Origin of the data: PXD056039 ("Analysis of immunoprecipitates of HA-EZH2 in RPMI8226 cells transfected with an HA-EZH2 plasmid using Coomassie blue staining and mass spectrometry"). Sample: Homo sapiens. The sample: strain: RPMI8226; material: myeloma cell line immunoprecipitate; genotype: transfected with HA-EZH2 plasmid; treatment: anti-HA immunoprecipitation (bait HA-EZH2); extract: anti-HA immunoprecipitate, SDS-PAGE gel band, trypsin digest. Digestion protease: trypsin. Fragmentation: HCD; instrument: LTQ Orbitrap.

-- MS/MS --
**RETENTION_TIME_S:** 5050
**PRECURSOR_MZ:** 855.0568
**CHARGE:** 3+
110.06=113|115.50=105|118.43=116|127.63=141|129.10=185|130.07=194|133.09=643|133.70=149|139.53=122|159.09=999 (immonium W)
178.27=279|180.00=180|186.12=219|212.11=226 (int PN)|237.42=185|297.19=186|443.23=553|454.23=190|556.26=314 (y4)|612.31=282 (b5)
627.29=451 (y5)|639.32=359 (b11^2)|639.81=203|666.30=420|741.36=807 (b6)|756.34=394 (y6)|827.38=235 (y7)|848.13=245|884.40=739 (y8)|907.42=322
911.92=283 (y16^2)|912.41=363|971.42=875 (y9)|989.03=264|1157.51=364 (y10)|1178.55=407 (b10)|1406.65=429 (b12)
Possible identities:
1. (+27.99)-MKPNIEPPENVEWSGAEASM(+15.99)FR (70%)
2. another sequence or form (30%)